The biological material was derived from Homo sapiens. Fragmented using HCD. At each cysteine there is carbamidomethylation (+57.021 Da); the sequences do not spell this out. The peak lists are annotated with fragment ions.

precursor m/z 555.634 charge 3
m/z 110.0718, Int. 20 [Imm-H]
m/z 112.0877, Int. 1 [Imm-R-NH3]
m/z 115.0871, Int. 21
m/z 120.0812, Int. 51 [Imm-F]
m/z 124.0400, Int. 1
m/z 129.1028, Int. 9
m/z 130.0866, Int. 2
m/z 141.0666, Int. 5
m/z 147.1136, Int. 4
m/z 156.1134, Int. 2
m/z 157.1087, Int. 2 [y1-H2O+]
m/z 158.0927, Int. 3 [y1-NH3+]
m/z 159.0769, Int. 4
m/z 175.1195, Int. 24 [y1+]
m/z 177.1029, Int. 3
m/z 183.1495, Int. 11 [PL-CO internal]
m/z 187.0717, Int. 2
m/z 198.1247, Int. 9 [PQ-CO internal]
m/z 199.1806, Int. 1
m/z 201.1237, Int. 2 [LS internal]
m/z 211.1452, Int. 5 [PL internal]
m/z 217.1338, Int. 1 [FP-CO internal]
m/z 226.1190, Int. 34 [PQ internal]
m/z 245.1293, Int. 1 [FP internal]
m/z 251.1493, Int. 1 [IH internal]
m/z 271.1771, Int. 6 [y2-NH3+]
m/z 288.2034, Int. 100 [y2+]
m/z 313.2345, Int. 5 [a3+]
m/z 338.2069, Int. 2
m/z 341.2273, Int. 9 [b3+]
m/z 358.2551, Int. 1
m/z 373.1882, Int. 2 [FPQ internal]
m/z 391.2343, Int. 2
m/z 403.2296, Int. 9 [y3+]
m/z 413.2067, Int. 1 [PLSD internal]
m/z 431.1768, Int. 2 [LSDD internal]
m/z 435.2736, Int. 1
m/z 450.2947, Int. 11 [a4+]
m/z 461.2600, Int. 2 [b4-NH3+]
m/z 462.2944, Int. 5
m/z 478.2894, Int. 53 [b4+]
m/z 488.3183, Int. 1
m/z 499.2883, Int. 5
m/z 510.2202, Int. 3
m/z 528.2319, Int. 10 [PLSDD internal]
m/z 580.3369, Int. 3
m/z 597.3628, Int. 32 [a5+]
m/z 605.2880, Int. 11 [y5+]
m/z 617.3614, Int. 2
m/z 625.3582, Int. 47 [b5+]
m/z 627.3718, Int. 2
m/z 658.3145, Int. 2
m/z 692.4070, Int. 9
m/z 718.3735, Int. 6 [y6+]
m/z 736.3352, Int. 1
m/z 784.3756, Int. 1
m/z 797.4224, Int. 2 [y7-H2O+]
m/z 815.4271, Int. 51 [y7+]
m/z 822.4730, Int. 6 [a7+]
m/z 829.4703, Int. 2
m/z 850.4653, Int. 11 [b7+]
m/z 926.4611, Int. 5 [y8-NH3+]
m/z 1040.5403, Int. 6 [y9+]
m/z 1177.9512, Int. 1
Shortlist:
#1 RAIHFPQPLSDDIR [0.99]
Calculated monoisotopic mass: 1663.8794 Da; Share of listed intensity explained: 85%; Protein match: Glucokinase regulatory protein (GCKR, Q14397); Protein positions: 540-553; Stretches of unproven order: R1-I3, P6-Q7, S10-D11